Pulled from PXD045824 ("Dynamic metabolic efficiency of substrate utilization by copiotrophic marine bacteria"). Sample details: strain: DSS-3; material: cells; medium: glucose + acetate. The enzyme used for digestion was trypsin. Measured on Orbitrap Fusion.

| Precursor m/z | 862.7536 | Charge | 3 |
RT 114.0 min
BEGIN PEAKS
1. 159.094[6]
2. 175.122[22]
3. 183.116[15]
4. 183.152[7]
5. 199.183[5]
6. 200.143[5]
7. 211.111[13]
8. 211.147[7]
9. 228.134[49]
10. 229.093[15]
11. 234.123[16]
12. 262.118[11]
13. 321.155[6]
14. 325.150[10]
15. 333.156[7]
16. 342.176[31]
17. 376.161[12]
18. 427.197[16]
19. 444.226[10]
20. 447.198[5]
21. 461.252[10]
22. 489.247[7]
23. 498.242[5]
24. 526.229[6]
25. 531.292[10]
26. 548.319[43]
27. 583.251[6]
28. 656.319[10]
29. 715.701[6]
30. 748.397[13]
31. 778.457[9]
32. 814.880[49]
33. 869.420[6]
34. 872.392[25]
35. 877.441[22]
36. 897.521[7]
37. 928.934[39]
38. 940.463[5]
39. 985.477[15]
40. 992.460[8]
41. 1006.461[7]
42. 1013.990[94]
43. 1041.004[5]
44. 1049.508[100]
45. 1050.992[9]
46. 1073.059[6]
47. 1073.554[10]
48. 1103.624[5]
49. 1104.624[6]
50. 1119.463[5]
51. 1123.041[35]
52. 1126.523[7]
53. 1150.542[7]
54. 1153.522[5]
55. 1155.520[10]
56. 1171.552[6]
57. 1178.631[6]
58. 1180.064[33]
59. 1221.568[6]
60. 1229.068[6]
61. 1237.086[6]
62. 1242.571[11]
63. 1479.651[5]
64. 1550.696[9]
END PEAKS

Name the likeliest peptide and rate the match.
LNNFAGLLDSTERYDEAEPLYR
Estimated probability: 99%

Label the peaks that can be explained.
  548.319 y4
  748.397 y6
  877.441 y7
  992.460 y8
  1155.520 y9
  656.319 y10^2
  814.880 y13^2
  872.392 y14^2
  928.934 y15^2
  985.477 y16^2
  1013.990 y17^2
  1049.508 y18^2
  1123.041 y19^2
  1180.064 y20^2
  1237.086 y21^2
  228.134 b2
  342.176 b3
  489.247 b4
  321.155 y2-NH3
  531.292 y4-NH3
  1041.004 y18-NH3^2
  1171.552 y20-NH3^2
  325.150 b3-NH3
  461.252 a4
  229.093 int. NN
  234.123 int. NF-CO
  262.118 int. NF
  333.156 int. NFA
  376.161 int. NNF
  447.198 int. NNFA

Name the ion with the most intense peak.
Assignment for m/z 1049.508: y18^2, i.e. the last 18 residues (AGLLDSTERYDEAEPLYR), charge 2+.

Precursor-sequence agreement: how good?
The expected m/z is 862.7539, making the error -0.3 ppm.

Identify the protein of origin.
TPR domain protein (SPO1186, Q5LU72, Ruegeria pomeroyi), residues 320 to 341.

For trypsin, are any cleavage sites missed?
Yes, 1; the enzyme did not cut after R13.